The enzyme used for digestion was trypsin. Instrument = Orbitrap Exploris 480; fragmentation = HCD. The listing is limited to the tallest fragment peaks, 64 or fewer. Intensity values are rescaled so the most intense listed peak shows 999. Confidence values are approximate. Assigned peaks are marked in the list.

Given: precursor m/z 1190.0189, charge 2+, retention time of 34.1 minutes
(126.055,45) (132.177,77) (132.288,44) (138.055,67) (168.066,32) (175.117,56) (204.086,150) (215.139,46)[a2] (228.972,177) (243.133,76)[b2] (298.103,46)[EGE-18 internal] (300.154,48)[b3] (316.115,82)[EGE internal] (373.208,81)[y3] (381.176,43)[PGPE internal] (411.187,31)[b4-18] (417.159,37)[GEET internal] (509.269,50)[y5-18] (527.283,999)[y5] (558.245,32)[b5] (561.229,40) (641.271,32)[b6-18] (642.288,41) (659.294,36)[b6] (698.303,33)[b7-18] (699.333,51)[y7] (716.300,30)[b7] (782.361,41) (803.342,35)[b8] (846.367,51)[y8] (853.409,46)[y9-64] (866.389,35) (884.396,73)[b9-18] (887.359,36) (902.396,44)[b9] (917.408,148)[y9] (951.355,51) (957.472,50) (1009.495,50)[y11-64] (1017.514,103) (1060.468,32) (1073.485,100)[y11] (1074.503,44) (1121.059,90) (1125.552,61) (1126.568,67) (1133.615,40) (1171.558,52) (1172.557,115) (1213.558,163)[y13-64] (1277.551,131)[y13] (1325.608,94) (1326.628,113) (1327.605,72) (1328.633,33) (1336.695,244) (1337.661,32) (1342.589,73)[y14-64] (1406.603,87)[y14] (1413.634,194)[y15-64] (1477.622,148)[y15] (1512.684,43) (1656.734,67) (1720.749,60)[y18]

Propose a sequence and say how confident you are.
LEGEETGSVAEGM(+15.99)GVAM(+15.99)GDPGPEK
Probability: 0.99

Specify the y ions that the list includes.
y3, y5, y7, y8, y9, y11, y13, y14, y15 and y18.

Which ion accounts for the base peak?
m/z 527.283: y5, the last 5 residues (PGPEK), charge 1+.

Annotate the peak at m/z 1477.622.
That's y15 at m/z 1477.622, in other words the last 15 residues (AEGMGVAMGDPGPEK), charge 1+.

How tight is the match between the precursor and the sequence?
m/z (calc) = 1190.0200; error = -0.9 ppm.